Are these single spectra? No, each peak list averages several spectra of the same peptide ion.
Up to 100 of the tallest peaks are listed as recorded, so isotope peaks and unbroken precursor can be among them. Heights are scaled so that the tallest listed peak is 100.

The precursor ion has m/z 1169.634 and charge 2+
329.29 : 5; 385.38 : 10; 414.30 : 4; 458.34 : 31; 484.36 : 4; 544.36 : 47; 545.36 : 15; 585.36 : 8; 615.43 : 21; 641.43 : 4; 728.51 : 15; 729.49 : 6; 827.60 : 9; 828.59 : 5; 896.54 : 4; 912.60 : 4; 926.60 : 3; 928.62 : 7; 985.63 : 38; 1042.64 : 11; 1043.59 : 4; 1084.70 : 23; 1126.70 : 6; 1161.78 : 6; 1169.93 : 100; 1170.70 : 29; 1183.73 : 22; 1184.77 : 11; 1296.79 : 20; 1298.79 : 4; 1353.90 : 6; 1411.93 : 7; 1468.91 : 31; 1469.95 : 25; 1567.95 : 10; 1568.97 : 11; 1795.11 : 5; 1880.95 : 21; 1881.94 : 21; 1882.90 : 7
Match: TKLDPSEVGDIVVGTVLAPGSQR (firm, 99%)
Bonds covered: 13 of 22
Residues whose order the peaks leave open: T1-D4, P5-E7, P19-R23
Peak labels: 544.36 = y5+; 615.43 = y6+; 728.51 = y7+; 827.60 = y8+; 928.62 = y9+; 985.63 = y10+; 1084.70 = y11+; 1183.73 = y12+; 1296.79 = y13+; 1411.93 = y14+; 1468.91 = y15+; 1567.95 = y16+; 1880.95 = y19+; 458.34 = b4+; 1042.64 = b10+; 1353.90 = b13+; 1795.11 = b18+; 545.36 = y5+ isotope; 729.49 = y7+ isotope; 828.59 = y8+ isotope; 1043.59 = b10+ isotope; 1184.77 = y12+ isotope; 1469.95 = y15+ isotope; 1568.97 = y16+ isotope; 1881.94 = y19+ isotope

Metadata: The sample material stems from Zea mays. The technique used to fragment the peptides was HCD. Low-resolution MS/MS; allow 0.5 m/z on fragment masses.